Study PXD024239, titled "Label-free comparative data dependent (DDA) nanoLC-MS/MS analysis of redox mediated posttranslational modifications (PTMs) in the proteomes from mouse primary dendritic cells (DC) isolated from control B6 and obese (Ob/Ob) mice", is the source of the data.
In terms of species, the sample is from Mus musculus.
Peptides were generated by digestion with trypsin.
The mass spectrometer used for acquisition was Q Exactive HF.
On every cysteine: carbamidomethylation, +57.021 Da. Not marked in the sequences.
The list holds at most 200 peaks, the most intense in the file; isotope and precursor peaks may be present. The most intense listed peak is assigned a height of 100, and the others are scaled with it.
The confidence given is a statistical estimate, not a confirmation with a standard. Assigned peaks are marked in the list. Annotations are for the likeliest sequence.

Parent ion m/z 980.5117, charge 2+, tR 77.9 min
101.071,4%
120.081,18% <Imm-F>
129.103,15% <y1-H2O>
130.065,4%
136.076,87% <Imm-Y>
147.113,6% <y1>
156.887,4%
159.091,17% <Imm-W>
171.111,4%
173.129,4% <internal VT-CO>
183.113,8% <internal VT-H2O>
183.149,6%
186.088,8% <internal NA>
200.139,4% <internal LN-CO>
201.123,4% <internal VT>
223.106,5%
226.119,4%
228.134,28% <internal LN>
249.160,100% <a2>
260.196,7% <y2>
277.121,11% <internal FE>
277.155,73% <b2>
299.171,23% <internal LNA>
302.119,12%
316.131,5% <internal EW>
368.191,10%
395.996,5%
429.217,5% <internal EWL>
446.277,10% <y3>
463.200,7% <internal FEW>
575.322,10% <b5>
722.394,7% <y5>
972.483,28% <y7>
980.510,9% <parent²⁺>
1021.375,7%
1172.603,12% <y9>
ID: LYLNAGGVTVSYFEWLK
How sure: secure, 99%
Alternatives: n/a
Modified residues: none; Monoisotopic mass: 1959.0142 Da; Precursor error: -2.7 ppm; Share of listed intensity explained: 89%; From protein: Glutamate dehydrogenase 1, mitochondrial (Glud1, P26443); Taxon: Mus musculus; Neutral mass: 1959.009 Da; Termini: one end was not made by the enzyme; Stretches of unproven order: L1-Y2, L3-A5, G6-V8, T9-V10, S11-Y12, F13-E14